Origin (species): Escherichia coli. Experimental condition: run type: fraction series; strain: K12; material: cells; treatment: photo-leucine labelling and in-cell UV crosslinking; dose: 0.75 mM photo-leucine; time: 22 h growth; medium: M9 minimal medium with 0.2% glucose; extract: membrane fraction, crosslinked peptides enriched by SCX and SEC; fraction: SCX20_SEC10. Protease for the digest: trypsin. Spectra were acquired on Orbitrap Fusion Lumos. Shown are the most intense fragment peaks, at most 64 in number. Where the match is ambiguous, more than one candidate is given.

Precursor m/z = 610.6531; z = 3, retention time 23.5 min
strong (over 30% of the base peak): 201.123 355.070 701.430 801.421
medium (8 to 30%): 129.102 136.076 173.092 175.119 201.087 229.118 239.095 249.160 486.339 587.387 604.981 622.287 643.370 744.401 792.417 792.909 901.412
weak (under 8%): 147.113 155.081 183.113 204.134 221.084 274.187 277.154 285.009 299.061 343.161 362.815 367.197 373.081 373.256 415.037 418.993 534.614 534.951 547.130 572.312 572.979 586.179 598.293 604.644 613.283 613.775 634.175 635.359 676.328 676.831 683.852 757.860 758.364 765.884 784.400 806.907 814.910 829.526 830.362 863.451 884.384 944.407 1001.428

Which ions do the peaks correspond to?
175.119 y1 | 274.187 y2 | 373.256 y3 | 486.339 y4 | 587.387 y5 | 701.430 y6 | 829.526 y7 | 643.370 y11²⁺ | 744.401 y13²⁺ | 801.421 y14²⁺ | 534.614 y14³⁺ | 572.312 y15³⁺ | 229.118 b2 | 343.161 b3 | 830.362 b7 | 944.407 b8 | 1001.428 b9 | 622.287 b11²⁺ | 792.417 y14-H2O²⁺ | 792.909 y14-NH3²⁺ | 613.283 b11-H2O²⁺ | 613.775 b11-NH3²⁺ | 201.123 a2 | 604.644 prec-H2O³⁺ | 604.981 prec-NH3³⁺ | 534.951 y14³⁺ isotope

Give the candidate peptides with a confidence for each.
DINSDRENGKNTLVVR [secure]